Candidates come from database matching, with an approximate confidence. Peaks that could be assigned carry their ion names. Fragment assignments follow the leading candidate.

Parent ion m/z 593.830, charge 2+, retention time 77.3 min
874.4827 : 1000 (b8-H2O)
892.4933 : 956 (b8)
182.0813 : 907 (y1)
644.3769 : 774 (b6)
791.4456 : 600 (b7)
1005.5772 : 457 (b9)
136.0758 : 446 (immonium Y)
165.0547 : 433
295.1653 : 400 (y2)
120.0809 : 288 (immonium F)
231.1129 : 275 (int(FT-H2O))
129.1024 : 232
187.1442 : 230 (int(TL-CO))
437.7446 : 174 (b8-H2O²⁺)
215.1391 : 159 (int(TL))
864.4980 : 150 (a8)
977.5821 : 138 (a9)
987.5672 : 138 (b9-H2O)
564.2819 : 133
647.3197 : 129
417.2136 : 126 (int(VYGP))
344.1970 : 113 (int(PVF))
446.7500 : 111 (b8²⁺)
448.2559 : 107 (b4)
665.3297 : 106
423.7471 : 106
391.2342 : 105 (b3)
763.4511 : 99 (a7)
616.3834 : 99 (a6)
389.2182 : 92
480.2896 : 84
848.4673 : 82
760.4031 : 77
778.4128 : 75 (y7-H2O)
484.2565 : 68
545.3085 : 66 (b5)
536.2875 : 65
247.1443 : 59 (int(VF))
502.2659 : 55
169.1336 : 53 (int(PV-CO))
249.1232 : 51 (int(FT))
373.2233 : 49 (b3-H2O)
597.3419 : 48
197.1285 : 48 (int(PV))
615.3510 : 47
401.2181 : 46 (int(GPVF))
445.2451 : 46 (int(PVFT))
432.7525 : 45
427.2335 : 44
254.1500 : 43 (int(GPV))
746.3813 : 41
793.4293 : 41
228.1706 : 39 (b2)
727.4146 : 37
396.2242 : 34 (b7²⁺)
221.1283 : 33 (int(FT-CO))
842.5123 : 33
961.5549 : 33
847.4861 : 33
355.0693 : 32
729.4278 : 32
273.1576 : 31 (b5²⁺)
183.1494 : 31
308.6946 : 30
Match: KVYGPVFTLY [99%]
PTMs: none
Elemental formula: C60H87N11O14
Theoretical neutral mass: 1185.6434 Da
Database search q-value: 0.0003
Source protein: Cytochrome P450 2C9 (CYP2C9, P11712)
Observed mass: 1185.645 Da

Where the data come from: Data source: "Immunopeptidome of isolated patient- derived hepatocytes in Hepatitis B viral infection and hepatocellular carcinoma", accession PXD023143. The sample analysed here came from Homo sapiens. Recorded for this sample: extract: HLA-I bound peptides (immunoprecipitation). These are peptides measured without any protease digest. Spectra from Orbitrap Fusion Lumos, fragmentation method HCD.